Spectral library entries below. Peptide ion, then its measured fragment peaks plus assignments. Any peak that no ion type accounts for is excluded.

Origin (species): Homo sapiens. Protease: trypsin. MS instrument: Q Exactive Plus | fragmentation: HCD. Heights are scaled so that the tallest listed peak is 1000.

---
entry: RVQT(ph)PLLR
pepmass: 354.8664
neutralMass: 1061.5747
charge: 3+
mzs: [101.071, 112.087, 129.114, 157.109, 158.092, 175.119, 228.182, 234.140, 249.672, 256.177, 270.193, 271.175, 288.203, 291.194, 367.209, 384.231, 401.286, 467.275, 498.340, 581.376]
intensities: [154, 192, 42, 211, 84, 1000, 344, 92, 256, 818, 58, 88, 883, 56, 161, 339, 840, 286, 805, 216]
label: ["immonium Q", "immonium R-NH3", "a1", "y1-H2O", "y1-NH3", "y1", "a2", "b4-H3PO4^2", "y4^2", "b2", "y2-H2O", "y2-NH3", "y2", "y5-H3PO4^2", "b3-NH3", "b3", "y3", "b4-H3PO4", "y4", "y5-H3PO4"]
Reliability: secure

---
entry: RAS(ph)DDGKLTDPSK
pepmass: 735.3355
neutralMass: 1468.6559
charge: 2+
mzs: [129.102, 147.113, 185.093, 216.134, 228.146, 234.144, 297.167, 313.186, 331.197, 412.193, 446.221, 510.167, 521.250, 527.221, 529.253, 613.291, 625.195, 686.347, 726.328, 825.410, 845.476, 1024.454, 1041.494, 1139.461]
intensities: [230, 73, 20, 28, 17, 94, 67, 69, 509, 25, 17, 20, 30, 61, 17, 19, 14, 1000, 30, 16, 18, 19, 273, 67]
label: ["y1-H2O", "y1", "int. PS", "y2-H2O", "b2", "y2", "b3-H3PO4", "y3-H2O", "y3", "b4-H3PO4", "y4", "b4", "b10-H3PO4^2", "b5-H3PO4", "y5-H2O", "b12-H3PO4^2", "b5", "precursor-H3PO4^2", "precursor-H2O^2", "b8-H3PO4", "y8", "b9", "b10-H3PO4", "b10"]
Reliability: secure

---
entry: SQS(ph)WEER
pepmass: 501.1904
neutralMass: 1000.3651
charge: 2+
mzs: [101.071, 158.093, 159.092, 175.119, 198.088, 199.071, 216.098, 285.119, 287.134, 304.162, 415.194, 416.176, 433.204, 448.668, 619.284, 688.305, 786.281]
intensities: [38, 47, 42, 458, 44, 329, 352, 137, 31, 568, 63, 30, 368, 27, 508, 1000, 43]
label: ["immonium Q", "y1-NH3", "immonium W", "y1", "b2-H2O", "b2-NH3", "b2", "b3-H3PO4", "y2-NH3", "y2", "y3-H2O", "y3-NH3", "y3", "y6-H2O^2", "y4", "y5-H3PO4", "y5"]
Reliability: secure

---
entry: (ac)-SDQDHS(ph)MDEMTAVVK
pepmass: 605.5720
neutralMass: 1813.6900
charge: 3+
mzs: [101.071, 102.055, 104.053, 110.072, 129.102, 130.050, 130.086, 147.113, 171.113, 173.092, 217.082, 227.066, 228.172, 233.096, 244.093, 245.077, 246.181, 253.093, 272.160, 286.122, 304.132, 345.251, 371.232, 403.201, 416.287, 517.335, 648.376, 694.243, 759.407, 777.417, 794.341, 825.283, 892.443, 940.306, 1038.278, 1069.358, 1167.326]
intensities: [190, 742, 574, 654, 877, 609, 444, 1000, 74, 259, 165, 553, 78, 75, 241, 208, 823, 168, 363, 86, 157, 333, 127, 134, 429, 931, 795, 320, 146, 213, 82, 144, 175, 209, 280, 130, 229]
label: ["immonium Q", "a1", "immonium M", "immonium H", "y1-H2O", "b1", "y1-NH3", "y1", "int. AV", "int. TA", "a2", "b2-H2O", "y2-H2O", "int. MT", "int. DQ", "b2", "y2", "int. DH", "int. TAV", "int. MTA-H2O", "int. MTA", "y3", "int. TAVV", "int. MTAV", "y4", "y5", "y6", "b6-H3PO4", "y7-H2O", "y7", "y14-H3PO4^2", "b7-H3PO4", "y8", "b8-H3PO4", "b8", "b9-H3PO4", "b9"]
Reliability: probable